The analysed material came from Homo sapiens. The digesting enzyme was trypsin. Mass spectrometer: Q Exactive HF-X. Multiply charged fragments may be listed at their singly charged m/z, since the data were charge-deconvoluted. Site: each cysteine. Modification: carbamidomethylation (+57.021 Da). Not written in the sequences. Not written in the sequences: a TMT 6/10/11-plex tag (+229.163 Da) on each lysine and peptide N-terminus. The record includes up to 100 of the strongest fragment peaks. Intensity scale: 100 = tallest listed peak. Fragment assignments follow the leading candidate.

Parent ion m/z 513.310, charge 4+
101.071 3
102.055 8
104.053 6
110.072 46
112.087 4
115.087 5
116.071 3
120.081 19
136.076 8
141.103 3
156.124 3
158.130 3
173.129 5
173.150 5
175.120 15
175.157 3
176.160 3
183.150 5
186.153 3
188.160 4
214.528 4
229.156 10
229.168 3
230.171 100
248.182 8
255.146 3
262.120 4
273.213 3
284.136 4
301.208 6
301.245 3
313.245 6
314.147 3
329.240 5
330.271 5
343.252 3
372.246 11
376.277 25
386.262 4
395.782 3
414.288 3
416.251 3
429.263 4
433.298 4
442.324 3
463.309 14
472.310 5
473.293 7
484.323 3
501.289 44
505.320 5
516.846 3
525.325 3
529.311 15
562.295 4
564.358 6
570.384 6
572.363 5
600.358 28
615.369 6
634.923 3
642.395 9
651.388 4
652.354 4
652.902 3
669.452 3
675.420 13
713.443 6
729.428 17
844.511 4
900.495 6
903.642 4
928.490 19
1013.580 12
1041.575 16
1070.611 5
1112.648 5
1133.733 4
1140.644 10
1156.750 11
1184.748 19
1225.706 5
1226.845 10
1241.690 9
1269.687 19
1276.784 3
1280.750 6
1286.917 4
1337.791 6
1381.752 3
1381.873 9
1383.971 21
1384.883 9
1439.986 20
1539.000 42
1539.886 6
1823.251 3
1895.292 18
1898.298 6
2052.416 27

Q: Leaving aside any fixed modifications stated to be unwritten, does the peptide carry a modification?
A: No.

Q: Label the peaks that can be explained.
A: 229.156 = y2 +PL, 529.311 = y5 +SGR, 642.395 = y6 +L, 729.428 = y7 +S, 1337.791 = y10 +NKH, 301.208 = b1 +A, 372.246 = b2 +A, 501.289 = b3 +E, 600.358 = b4 +V, 713.443 = b5 +L, 1184.748 = b7 +NK, 273.213 = a1, 473.293 = a3, 572.363 = a4, 1156.750 = a7, 102.055 = E immonium, 110.072 = H immonium, 112.087 = R-NH3 immonium, 230.171 = intact tag

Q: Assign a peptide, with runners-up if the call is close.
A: AAEVLNKHSLSGRPL - very high

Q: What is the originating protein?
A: Heterogeneous nuclear ribonucleoprotein M (HNRNPM, P52272), residues 128 to 142.

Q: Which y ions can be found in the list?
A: y2, y5, y6, y7 and y10.

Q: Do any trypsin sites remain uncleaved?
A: Cleavage was missed after K7, for a total of 1.